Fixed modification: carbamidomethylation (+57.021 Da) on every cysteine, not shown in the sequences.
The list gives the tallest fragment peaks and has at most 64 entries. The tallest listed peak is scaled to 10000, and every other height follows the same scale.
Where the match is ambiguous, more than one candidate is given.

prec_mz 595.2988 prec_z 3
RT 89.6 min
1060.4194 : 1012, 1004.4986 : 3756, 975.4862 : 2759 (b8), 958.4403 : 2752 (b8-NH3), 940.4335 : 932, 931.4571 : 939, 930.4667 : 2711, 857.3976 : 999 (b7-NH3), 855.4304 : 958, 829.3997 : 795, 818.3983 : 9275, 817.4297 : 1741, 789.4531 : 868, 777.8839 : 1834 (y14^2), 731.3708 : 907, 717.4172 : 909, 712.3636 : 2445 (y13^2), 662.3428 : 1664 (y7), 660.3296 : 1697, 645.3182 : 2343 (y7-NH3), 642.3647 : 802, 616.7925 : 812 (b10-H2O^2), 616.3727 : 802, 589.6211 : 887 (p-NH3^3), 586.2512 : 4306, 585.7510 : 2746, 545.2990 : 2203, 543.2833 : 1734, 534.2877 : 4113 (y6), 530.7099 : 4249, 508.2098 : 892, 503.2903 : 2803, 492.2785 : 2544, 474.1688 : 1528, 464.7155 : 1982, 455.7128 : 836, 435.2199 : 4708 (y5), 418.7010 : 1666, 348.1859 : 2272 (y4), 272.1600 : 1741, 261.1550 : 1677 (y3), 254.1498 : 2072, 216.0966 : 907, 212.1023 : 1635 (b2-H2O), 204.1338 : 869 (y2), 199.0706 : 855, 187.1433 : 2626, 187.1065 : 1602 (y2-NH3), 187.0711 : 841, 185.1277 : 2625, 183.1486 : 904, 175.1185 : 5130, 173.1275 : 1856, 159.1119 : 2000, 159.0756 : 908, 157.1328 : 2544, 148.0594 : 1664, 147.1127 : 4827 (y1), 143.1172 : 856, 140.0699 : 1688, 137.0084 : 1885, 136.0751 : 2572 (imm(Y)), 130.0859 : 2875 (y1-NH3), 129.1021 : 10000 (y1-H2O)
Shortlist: {"QTMPRPYTFQVSSGGK": "high, 99%"}
PTMs: none
Theoretical neutral mass: 1782.8723 Da
Precursor mass error: +1.3 ppm
Bond coverage: 10 of 15
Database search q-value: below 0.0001
Order taken from the database: Q1-T2, P4-T8

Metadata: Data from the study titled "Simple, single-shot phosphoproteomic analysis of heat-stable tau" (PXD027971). Species in the dataset: Macaca mulatta and Rattus norvegicus. Recorded for this sample: material: dorsolateral prefrontal cortex; time: 25.3 years of age; age group: aged; extract: heat-stable fraction, total lysate (unenriched). The digestion used trypsin. For these measurements the instrument was Q Exactive.